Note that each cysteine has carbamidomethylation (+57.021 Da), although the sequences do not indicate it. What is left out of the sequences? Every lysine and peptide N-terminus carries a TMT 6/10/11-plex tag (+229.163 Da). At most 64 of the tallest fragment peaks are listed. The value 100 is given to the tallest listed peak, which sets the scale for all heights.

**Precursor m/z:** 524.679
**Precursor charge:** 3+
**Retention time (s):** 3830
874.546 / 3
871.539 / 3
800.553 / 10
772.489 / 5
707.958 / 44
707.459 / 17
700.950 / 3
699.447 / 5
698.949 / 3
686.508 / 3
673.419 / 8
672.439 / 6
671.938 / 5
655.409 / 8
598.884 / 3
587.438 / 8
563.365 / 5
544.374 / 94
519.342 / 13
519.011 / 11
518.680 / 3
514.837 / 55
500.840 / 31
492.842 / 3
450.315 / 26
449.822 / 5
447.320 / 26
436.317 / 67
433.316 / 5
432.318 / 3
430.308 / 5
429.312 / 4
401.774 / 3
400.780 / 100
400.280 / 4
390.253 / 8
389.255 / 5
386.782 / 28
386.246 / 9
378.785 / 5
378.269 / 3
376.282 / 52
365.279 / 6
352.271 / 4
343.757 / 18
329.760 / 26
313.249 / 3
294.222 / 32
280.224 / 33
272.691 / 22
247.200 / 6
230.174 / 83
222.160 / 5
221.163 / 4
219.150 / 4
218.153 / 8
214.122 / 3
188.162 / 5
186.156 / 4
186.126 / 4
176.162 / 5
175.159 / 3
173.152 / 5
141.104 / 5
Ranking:
1) KVNVEPAK (prob. 0.99)
Modified residues: only the fixed ones
Calculated monoisotopic mass: 1571.0015 Da
Explained intensity: 60%
Backbone bonds with an ion: 7 of 7
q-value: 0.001
Protein match: ATP-dependent RNA helicase CshA (Dhaf_3118, B8G080)
Position in protein: 521-528
Species: Desulfitobacterium hafniense
Stretches of unproven order: none
Assigned peaks: internal VN-CO 186.13, internal VN 214.12, intact tag 230.17, y(3)(2+) 272.69, b(1)(2+) 294.22, b(2)(2+) 343.76, y(1) 376.28, b(3)(2+) 400.78, y(2)-H2O 429.31, y(2) 447.32, b(4)(2+) 450.32, b(5)(2+) 514.84, precursor-H2O(3+) 518.68, precursor-NH3(3+) 519.01, precursor-NH3(3+) M+1 519.34, y(3) 544.37, b(6)(2+) 563.37, b(1) 587.44, b(7)(2+) 598.88, y(4)-H2O 655.41, y(4) 673.42, b(2) 686.51, y(5) 772.49, b(3) 800.55

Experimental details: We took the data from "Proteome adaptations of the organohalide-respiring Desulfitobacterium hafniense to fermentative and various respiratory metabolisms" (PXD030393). Derived from Desulfitobacterium hafniense DCB-2. Sample details: strain: DCB-2; material: cells; extract: OFF-Gel peptide fraction; fraction: 11. The digestion used trypsin. Fragmentation by HCD; spectra measured on Orbitrap Fusion Lumos.